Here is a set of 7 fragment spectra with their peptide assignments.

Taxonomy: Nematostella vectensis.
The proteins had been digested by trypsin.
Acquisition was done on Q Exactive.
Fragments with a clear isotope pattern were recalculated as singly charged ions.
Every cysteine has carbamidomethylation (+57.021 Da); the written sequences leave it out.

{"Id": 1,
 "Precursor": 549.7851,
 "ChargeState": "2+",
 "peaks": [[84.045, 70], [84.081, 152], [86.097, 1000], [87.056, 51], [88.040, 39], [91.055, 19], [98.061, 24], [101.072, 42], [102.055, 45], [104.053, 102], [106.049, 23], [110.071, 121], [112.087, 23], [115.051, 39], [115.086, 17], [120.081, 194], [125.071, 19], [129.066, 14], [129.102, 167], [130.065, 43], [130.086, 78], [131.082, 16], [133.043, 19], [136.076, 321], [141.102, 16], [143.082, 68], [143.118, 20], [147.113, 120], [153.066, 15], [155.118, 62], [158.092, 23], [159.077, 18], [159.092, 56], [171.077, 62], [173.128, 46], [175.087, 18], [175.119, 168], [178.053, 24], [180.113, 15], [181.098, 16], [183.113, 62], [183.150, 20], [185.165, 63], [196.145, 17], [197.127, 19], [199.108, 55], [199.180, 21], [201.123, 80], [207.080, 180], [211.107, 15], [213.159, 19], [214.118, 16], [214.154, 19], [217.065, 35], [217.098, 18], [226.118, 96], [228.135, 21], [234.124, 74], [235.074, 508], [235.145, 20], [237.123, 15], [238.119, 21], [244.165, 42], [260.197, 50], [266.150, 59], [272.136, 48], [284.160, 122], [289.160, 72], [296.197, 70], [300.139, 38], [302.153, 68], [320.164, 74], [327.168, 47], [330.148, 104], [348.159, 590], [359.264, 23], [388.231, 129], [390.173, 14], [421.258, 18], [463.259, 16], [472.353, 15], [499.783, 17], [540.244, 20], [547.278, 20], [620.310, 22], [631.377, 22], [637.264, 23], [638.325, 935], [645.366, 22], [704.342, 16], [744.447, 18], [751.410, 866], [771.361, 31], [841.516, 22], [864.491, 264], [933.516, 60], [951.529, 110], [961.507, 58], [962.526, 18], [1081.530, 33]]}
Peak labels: immonium L/I 86.10, immonium N 87.06, immonium M 104.05, immonium R-NH3 112.09, immonium Y 136.08, y1-NH3+ 158.09, b2-CH4SO+ 171.08, SL-CO internal 173.13, y1+ 175.12, SL-H2O internal 183.11, SL internal 201.12, a2+ 207.08, VN internal 214.12, b2-H2O+ 217.07, b2+ 235.07, y2-NH3+ 272.14, b3-CH4SO+ 284.16, y2+ 289.16, a3+ 320.16, b3-H2O+ 330.15, b3+ 348.16, y3+ 388.23, y5-H2O+ 620.31, y5+ 638.33, y6+ 751.41, y7+ 864.49, y8-H2O+ 933.52, y8+ 951.53
ID: M[Oxidation]SLLSYVNR 99%
Formula: C47H79N13O15S; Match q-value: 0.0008; Peptide ends: one end was not made by the enzyme; Order not fixed by the main ion series: S5-Y6

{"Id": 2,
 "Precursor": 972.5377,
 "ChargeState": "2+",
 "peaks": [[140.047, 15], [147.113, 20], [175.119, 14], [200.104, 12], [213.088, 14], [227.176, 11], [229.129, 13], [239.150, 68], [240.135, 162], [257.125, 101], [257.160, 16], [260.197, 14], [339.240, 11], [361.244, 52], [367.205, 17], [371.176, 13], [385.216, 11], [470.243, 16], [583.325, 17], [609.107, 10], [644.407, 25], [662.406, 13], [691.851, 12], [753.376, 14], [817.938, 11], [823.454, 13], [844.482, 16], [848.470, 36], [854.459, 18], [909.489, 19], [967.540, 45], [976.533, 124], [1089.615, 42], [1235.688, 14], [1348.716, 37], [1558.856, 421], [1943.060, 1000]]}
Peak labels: y1+ 147.11, AQ internal 200.10, a3+ 229.13, b3+ 257.13, QK internal 257.16, y2+ 260.20, KPL internal 339.24, y3+ 361.24, b4-H2O+ 367.21, PLC internal 371.18, b4+ 385.22, PLCV internal 470.24, PLCVI internal 583.33, y6-H2O+ 644.41, y6+ 662.41, b14++ 691.85, y8+ 848.47, b8+ 854.46, b9+ 967.54, y10+ 976.53, y11+ 1089.62, y13+ 1348.72, y15+ 1558.86, parent+ 1943.06
ID: GAQKPLCVIGAGETTVTIK selected as M+1 99%
Formula: C84H147N23O27S; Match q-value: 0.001; Order not fixed by the main ion series: G1-Q3, P5-L6, C7-V8, G10-A11, G12-E13, T15-V16

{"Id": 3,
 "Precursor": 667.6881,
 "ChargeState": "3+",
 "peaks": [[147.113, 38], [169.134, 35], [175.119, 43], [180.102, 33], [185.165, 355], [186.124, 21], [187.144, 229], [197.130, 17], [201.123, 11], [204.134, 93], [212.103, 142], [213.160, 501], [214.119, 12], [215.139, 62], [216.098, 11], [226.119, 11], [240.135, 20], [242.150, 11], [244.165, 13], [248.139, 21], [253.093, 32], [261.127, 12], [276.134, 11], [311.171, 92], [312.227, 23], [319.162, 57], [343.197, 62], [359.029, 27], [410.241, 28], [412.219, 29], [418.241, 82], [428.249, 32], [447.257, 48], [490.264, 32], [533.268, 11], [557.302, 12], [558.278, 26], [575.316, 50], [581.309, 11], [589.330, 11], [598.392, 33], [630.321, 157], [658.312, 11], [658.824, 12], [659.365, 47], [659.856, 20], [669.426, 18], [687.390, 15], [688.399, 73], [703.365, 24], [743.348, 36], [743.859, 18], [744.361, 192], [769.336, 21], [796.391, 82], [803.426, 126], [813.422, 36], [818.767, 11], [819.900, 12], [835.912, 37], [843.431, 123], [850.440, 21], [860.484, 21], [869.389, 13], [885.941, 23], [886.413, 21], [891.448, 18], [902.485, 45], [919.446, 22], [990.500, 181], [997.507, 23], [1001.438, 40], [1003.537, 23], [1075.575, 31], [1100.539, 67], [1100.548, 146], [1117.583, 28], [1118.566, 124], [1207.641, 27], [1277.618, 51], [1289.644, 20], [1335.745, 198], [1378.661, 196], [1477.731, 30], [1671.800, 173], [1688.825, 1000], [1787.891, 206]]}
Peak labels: y1+ 147.11, VP-CO internal 169.13, a2+ 185.17, y2-H2O+ 186.12, VP internal 197.13, VT internal 201.12, y2+ 204.13, PN internal 212.10, b2+ 213.16, NV internal 214.12, NT internal 216.10, IQ internal 242.15, VPN internal 311.17, b3+ 312.23, y3+ 319.16, VVPN internal 410.24, PNVT internal 412.22, y4+ 447.26, y5-H2O+ 557.30, y5+ 575.32, y6+ 688.40, y14++ 796.39, y7+ 803.43, y15-H2O++ 835.91, y16-NH3++ 885.94, y8+ 902.49, b9+ 997.51, y9+ 1003.54, y10-NH3+ 1100.55, y10+ 1117.58, y11+ 1277.62, y12+ 1378.66, y13+ 1477.73, y15-NH3+ 1671.80, y15+ 1688.83, y16+ 1787.89
ID: IVVPNVTCNTVDIQKDGK selected as M+1 99%
Formula: C85H146N24O29S; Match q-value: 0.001; Order not fixed by the main ion series: I1-V2

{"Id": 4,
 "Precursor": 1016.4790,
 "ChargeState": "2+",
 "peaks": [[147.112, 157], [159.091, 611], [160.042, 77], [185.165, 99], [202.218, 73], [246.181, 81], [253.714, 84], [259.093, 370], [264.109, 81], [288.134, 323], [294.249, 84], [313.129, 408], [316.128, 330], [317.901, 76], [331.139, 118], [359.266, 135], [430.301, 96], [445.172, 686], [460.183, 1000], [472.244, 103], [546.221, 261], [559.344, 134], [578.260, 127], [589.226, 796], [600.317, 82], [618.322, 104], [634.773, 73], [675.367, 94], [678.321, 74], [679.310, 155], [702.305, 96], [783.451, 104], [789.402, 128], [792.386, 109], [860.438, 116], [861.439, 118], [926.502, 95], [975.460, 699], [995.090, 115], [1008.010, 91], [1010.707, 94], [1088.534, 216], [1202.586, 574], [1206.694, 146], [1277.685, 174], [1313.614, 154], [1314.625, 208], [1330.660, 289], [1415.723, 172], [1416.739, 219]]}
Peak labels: y1+ 147.11, immonium W 159.09, y2+ 246.18, EE internal 259.09, WE-CO internal 288.13, b2-H2O+ 313.13, WE internal 316.13, b2+ 331.14, y3+ 359.27, y4+ 430.30, WEE internal 445.17, b3+ 460.18, y5+ 559.34, b4+ 589.23, b5+ 702.31, y7+ 789.40, y8+ 860.44, y8+ isotope 861.44, y9+ 975.46, y10+ 1088.53, y11+ 1202.59, y12-NH3+ 1313.61, y12-NH3+ isotope 1314.63, y12+ 1330.66
ID: [Carbamyl]-TWEEIQNLDADDEALVK 90%
Formula: C87H134N22O34; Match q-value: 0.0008; Order not fixed by the main ion series: T1-W2

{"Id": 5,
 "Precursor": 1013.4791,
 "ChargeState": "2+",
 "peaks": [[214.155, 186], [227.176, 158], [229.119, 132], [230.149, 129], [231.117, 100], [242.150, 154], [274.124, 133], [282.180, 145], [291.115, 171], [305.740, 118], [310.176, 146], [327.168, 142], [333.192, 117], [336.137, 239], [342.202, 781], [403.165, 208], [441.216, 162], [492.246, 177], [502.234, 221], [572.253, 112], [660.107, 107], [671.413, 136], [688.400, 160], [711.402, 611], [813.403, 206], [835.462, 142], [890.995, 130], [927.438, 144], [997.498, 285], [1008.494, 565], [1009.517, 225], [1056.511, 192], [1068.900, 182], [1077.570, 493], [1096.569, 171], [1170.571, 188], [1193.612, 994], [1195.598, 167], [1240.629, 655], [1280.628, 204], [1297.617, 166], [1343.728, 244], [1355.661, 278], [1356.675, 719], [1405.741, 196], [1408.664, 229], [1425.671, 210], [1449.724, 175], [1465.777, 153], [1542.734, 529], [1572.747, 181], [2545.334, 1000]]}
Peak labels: y3+ 333.19, b3+ 336.14, y6+ 688.40, y7+ 835.46, y10+ 1077.57, y11+ 1240.63, y12+ 1355.66, y12+ isotope 1356.68
ID: GMFFWDYGNAFLLEASR selected as M+2 90%
Formula: C96H130N22O25S; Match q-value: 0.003; Order not fixed by the main ion series: G1-F3, F4-W5, G8-A10, L12-E14, A15-R17

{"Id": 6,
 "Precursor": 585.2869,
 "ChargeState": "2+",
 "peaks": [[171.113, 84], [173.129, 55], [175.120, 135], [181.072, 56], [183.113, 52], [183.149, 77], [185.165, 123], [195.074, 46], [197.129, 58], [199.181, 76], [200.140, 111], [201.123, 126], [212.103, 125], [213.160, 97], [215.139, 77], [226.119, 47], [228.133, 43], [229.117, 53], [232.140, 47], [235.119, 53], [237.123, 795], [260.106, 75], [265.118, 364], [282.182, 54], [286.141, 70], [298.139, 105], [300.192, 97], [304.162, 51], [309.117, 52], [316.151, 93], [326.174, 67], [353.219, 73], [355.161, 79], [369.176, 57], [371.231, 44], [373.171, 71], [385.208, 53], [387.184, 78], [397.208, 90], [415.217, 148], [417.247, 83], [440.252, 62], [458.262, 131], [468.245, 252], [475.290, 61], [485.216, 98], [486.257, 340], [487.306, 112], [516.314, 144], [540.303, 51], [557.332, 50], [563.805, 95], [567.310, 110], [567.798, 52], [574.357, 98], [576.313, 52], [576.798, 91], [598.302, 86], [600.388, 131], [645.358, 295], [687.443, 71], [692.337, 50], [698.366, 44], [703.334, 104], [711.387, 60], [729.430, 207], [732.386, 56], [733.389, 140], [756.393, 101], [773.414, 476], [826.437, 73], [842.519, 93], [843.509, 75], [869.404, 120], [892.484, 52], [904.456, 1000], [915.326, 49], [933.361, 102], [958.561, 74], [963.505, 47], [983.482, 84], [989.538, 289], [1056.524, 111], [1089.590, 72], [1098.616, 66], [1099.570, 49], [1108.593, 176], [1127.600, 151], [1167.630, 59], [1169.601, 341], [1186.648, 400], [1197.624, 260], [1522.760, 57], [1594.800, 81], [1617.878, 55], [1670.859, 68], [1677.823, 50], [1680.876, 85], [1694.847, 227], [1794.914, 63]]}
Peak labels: y1+ 175.12, a2+ 237.12, b2+ 265.12, y2+ 304.16, y3+ 417.25, y4+ 516.31, y5+ 645.36, y6-NH3+ 756.39, y6+ 773.41, y7+ 904.46
ID: TYMQEVLER selected as M+1 99%
Formula: C50H81N13O17S; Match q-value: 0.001; Order not fixed by the main ion series: T1-Y2

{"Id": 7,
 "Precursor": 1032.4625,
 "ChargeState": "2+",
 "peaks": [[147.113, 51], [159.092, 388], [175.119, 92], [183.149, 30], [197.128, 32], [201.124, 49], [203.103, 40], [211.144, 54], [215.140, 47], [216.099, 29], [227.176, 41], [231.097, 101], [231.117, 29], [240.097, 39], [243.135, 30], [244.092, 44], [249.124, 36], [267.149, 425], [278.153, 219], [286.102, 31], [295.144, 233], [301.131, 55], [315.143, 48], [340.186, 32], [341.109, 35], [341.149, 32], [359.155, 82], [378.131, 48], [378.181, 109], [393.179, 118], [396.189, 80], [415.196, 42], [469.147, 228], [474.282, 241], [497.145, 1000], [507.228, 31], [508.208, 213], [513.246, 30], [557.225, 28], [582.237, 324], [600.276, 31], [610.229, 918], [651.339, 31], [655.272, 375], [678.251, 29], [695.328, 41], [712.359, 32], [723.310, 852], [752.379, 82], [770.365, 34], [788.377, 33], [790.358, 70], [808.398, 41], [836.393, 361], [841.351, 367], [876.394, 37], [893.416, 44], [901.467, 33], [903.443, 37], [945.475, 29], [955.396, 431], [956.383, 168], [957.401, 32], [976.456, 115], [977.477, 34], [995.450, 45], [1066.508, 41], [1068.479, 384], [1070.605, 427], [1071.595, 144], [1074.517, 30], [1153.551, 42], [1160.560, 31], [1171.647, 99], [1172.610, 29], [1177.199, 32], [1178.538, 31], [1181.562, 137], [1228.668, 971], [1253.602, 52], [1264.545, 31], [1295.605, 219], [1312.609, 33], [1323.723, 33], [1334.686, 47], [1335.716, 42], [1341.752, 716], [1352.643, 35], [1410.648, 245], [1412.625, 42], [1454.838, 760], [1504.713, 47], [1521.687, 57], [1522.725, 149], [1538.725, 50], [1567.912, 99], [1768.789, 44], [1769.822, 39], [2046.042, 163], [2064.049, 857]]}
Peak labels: y1+ 147.11, immonium W 159.09, a2+ 267.15, y2+ 278.15, b2+ 295.14, TEQ internal 359.16, FDD internal 378.13, b3-H2O+ 378.18, y3+ 393.18, b3+ 396.19, b4-H2O+ 507.23, y4+ 508.21, y5+ 655.27, y6+ 841.35, y14-NH3++ 876.39, y7+ 955.40, b8+ 995.45, y8+ 1068.48, y9+ 1181.56, y10+ 1295.61, y11+ 1410.65, y12-NH3+ 1521.69, y12+ 1538.73, y14+ 1768.79
ID: FFTEQDNLLNWFDDMK selected as M+1 99%
Formula: C95H131N21O29S; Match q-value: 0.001; Order not fixed by the main ion series: none